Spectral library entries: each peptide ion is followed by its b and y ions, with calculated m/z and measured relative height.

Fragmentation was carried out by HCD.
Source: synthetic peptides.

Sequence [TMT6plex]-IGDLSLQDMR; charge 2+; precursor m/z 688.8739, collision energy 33
175.119 17 y1
306.159 100 y2
343.254 11 b1
400.276 4 b2
421.186 1 y3
515.303 25 b3
628.387 4 b4
715.419 9 b5
749.361 2 y6
828.503 5 b6
862.445 14 y7
956.561 4 b7
977.472 1 y8
1034.494 7 y9
1071.588 32 b8
1202.629 2 b9

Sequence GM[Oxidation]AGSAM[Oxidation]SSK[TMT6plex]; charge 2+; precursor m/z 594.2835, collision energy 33
205.064 44 b2
276.101 24 b3
333.123 7 b4
376.276 28 y1
384.710 9 y5²⁺
420.155 13 b5
428.226 5 y6²⁺
456.737 7 y7²⁺
463.308 42 y2
491.192 8 b6
492.255 37 y8²⁺
550.340 100 y3
638.227 5 b7
697.375 64 y4
768.412 39 y5
855.444 27 y6
912.466 32 y7
983.503 20 y8

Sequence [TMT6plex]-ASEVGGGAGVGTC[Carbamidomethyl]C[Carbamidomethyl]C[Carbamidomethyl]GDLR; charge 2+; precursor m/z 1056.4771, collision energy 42
175.119 31 y1
288.203 100 y2
301.207 23 b1
388.239 23 b2
403.230 2 y3
460.251 2 y4
517.282 49 b3
616.350 11 b4
620.282 3 y5
673.372 8 b5
730.393 7 b6
780.313 3 y6
787.415 11 b7
858.452 7 b8
915.473 13 b9
940.343 2 y7
1014.542 3 b10
1071.563 2 b11
1098.412 3 y9
1254.502 2 y11
1382.561 1 y13
1496.604 3 y15

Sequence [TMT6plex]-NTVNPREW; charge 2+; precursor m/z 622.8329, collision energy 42
205.097 9 y1
344.213 41 b1
445.261 88 b2
456.267 15 b6²⁺
490.241 4 y3
520.788 3 b7²⁺
544.329 68 b3
587.294 39 y4
658.372 100 b4
701.337 10 y5
755.425 8 b5
800.405 10 y6
901.453 36 y7

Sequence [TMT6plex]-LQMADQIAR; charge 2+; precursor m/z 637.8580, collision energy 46
175.119 100 y1
246.156 18 y2
343.254 57 b1
359.240 9 y3
471.313 98 b2
487.299 77 y4
602.353 56 b3
673.390 26 b4
788.417 76 b5
804.403 7 y7
916.476 14 b6
932.462 5 y8

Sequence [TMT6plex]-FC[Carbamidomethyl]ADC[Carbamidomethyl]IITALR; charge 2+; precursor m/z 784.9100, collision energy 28
175.119 57 y1
359.240 7 y3
377.239 34 b1
460.288 13 y4
537.269 18 b2
596.794 27 y10²⁺
608.306 15 b3
723.333 100 b4
846.487 95 y7
883.364 17 b5
961.514 12 y8
996.448 39 b6
1032.551 15 y9
1109.532 22 b7
1192.581 45 y10
1210.580 17 b8
1281.617 13 b9
1394.701 21 b10